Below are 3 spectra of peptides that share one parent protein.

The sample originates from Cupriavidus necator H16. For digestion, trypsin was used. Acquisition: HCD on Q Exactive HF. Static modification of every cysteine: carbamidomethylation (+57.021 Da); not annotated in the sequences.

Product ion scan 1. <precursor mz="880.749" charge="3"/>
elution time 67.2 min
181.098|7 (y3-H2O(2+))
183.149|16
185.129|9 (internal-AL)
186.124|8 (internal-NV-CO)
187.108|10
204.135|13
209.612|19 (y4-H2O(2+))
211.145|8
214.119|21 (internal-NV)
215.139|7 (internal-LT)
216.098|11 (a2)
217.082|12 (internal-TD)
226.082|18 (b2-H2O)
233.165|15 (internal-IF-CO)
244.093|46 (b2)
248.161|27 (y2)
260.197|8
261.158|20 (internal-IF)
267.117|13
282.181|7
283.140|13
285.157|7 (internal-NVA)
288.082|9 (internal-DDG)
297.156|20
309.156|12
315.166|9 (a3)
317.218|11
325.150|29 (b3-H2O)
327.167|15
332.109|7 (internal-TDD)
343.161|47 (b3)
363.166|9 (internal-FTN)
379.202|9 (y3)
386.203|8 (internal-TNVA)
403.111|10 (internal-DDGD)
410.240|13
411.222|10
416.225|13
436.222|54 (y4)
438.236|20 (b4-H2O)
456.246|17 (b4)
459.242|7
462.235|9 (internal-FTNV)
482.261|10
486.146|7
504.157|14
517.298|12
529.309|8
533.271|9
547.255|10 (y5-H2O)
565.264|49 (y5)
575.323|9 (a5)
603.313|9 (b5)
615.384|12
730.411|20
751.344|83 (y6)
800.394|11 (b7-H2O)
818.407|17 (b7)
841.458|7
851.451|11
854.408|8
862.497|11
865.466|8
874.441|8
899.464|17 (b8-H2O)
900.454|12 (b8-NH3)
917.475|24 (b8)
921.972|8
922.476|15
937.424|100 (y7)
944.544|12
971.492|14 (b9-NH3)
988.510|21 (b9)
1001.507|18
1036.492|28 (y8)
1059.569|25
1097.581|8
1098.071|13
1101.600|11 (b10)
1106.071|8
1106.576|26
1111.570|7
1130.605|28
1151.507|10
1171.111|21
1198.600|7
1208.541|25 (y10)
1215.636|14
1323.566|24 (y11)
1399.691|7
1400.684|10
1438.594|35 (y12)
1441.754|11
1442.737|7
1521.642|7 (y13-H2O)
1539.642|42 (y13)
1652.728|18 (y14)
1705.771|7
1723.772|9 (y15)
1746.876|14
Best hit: ENVIFTNVALTDDGDVWWEGMTK, 0.99

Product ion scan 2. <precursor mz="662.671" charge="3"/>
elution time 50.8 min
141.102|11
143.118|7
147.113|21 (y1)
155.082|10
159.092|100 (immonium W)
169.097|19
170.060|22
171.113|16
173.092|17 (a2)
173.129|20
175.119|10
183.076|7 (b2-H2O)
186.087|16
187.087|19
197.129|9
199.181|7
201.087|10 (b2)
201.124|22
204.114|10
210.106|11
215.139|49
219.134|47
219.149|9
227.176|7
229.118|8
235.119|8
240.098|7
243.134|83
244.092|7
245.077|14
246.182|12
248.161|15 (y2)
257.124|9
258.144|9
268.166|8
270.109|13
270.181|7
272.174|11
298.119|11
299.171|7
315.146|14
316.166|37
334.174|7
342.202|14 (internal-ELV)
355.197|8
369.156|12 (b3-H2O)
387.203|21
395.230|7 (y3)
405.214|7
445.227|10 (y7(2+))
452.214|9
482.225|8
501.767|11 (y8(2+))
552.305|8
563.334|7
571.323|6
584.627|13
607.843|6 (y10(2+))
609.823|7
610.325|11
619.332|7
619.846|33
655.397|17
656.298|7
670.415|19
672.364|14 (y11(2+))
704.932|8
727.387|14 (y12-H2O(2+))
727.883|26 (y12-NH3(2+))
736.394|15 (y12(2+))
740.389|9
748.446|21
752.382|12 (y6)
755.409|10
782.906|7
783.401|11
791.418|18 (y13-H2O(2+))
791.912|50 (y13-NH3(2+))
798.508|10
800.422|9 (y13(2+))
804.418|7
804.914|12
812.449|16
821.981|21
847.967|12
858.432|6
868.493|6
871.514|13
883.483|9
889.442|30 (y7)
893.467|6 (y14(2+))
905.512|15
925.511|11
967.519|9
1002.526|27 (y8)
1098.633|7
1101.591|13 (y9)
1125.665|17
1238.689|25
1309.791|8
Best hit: EAWQQELVLHDELFTK, 0.99

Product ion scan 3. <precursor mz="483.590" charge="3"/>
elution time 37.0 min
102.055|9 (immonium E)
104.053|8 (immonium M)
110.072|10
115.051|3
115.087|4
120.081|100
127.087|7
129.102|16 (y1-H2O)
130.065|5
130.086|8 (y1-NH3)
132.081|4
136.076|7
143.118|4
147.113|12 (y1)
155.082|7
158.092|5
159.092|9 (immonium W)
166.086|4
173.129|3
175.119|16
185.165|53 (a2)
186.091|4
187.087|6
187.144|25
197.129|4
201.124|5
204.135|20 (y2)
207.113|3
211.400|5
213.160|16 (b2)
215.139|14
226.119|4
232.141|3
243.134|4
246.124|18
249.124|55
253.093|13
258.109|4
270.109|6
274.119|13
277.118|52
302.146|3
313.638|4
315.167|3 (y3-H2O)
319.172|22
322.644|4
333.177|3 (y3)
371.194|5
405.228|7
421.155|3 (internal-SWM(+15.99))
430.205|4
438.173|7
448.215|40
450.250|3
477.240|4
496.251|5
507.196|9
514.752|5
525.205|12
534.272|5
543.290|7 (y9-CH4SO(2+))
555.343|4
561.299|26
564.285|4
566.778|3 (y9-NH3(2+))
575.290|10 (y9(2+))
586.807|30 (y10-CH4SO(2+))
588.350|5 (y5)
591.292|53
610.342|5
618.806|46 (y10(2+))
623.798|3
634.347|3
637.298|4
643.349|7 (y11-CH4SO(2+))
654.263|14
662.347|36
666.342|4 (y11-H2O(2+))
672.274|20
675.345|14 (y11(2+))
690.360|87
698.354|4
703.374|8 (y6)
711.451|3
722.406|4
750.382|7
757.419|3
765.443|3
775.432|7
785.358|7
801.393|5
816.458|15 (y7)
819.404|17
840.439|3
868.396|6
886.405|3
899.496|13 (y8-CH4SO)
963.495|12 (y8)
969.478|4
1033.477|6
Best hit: VLSWM(+15.99)IDRVEGK, 0.99
Probable co-eluting peptide: DHGQSFLTLESGR/3 at m/z 482.90, with y1 175.119, y2 232.141, b2 253.093, y3 319.172, b4 438.173, y4 448.215, b5 525.205, y5 561.299, y6 662.347, b6 672.274, y7 775.432, b7 785.358, b8 886.405

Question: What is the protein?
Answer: Phosphoenolpyruvate carboxykinase [GTP] (pepck, Q0K5F4).

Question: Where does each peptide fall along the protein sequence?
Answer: ENVIFTNVALTDDGDVWWEGMTK (344-366), VLSWMIDRVEGK (532-543), EAWQQELVLHDELFTK (581-596).

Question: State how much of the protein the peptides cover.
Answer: The peptides include 51 of the 618 residues of the protein (8%).